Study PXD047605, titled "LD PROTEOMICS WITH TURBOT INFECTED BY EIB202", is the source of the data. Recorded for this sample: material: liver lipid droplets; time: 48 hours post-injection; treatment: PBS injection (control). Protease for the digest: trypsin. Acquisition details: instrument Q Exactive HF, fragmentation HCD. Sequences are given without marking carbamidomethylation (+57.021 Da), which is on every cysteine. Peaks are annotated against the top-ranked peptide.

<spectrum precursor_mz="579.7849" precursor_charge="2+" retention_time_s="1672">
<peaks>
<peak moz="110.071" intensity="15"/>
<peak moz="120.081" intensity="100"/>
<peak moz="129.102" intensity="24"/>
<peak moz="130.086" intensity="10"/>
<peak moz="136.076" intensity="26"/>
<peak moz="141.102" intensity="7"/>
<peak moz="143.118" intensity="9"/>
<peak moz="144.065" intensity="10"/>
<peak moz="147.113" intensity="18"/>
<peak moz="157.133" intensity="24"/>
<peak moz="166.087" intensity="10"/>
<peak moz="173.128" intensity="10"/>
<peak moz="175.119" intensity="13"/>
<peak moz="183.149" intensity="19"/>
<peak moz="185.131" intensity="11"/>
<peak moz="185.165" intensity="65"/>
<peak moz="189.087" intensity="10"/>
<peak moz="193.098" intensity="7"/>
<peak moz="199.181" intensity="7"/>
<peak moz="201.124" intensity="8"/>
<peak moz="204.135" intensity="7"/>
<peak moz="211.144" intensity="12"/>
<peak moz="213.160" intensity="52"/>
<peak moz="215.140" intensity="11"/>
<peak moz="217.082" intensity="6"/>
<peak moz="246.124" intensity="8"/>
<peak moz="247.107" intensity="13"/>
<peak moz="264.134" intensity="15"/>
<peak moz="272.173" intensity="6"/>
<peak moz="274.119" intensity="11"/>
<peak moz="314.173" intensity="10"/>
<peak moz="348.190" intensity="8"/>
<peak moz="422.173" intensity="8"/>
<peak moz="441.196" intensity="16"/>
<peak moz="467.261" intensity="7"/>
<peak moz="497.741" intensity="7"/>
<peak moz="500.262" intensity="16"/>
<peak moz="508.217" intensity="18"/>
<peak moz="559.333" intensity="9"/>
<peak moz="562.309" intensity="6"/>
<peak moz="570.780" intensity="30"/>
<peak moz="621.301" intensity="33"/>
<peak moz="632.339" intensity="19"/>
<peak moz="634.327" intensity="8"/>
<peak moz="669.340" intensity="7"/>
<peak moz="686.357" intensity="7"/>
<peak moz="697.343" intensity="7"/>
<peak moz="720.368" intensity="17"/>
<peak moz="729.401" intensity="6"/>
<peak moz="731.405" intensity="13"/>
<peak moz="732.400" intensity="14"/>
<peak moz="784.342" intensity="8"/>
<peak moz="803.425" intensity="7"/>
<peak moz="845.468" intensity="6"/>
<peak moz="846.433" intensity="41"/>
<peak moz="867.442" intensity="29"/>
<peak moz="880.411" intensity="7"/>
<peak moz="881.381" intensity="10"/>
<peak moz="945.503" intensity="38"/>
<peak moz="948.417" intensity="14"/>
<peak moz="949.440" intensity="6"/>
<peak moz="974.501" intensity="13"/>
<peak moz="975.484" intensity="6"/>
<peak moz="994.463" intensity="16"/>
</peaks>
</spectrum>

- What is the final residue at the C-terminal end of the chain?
  K, that is, lysine.

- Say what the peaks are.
  120.081 [Imm-F]; 129.102 [y1-H2O]; 130.086 [y1-NH3]; 136.076 [Imm-Y]; 147.113 [y1]; 264.134 [a2]; 274.119 [b2-H2O]; 348.190 [y3]; 422.173 [b3-NH3]; 508.217 [y4]; 570.780 [prec-H2O++]; 621.301 [y5]; 634.327 [b5-NH3]; 720.368 [y6]; 867.442 [y7]

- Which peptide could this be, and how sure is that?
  {"QYFVLCNSK": 0.99}

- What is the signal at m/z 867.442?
  m/z 867.442: y7, the last 7 residues (FVLCNSK), charge 1+.